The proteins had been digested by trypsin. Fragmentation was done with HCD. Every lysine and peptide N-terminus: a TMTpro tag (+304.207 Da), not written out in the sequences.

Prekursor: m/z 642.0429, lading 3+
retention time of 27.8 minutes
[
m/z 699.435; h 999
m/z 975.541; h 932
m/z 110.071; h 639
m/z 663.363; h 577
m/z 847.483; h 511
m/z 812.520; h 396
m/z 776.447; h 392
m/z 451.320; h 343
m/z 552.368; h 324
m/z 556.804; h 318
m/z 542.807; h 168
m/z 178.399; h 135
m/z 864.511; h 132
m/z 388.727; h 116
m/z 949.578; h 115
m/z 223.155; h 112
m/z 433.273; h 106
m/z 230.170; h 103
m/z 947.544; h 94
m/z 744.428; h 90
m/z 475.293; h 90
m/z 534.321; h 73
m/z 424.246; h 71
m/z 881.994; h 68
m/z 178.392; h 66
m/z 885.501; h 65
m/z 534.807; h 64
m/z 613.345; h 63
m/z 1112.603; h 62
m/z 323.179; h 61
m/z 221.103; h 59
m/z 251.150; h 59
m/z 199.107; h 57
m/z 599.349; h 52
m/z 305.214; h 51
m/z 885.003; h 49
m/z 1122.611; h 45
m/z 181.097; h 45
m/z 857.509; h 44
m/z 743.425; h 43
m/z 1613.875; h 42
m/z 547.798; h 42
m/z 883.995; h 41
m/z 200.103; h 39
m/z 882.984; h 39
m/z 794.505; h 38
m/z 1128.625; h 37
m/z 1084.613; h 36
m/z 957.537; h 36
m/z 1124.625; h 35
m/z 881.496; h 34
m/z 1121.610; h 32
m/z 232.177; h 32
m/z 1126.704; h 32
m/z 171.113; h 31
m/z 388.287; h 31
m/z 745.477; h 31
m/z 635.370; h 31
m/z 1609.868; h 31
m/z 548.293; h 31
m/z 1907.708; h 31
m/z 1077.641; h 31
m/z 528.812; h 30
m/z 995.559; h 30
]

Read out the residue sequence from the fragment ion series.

Precursor record: m/z 642.0429 | charge 3+ | neutral mass 1923.107 Da.

y series, C-terminal end first, starting from the mass of water plus a proton (19.018):
y1 451.320: +432.302 = K(+304.21)
y2 552.368: +101.048 = T
y3 699.435: +147.067 = F
y4 812.520: +113.085 = L/I
y5 949.578: +137.058 = H
y6 1077.641: +128.063 = Q
The gap from the last y ion to the whole peptide (MH+) is 846.47, which corresponds to unidentified residues

b series, N-terminal end first, starting from the mass of a proton (1.007):
b1 433.273: +432.266 = Q with the terminal +304.21
b2 534.321: +101.048 = T
b3 663.363: +129.042 = E
b4 776.447: +113.084 = L/I
b5 847.483: +71.036 = A
b6 975.541: +128.058 = Q
b7 1112.603: +137.062 = H

The matched peptide reads QTEIAQHIFTK and has a calculated mass of 1923.107 Da. The steps do not tell L from I, so the letters chosen there are not shown by the ladders.

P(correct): 0.99
Marked peaks: 699.435 is y3, 975.541 is b6, 110.071 is imm(H), 663.363 is b3, 847.483 is b5, 812.520 is y4, 776.447 is b4, 451.320 is y1, 552.368 is y2, 556.804 is b7++, 949.578 is y5, 223.155 is int. HI-CO, 433.273 is b1, 947.544 is a6, 475.293 is y5++, 534.321 is b2, 613.345 is b8++, 1112.603 is b7, 251.150 is int. HI, 305.214 is tag ion, 547.798 is b7-H2O++, 200.103 is int. AQ, 794.505 is y4-H2O, 1084.613 is a7, 957.537 is b6-H2O, 635.370 is a3, 548.293 is b7-NH3++, 1077.641 is y6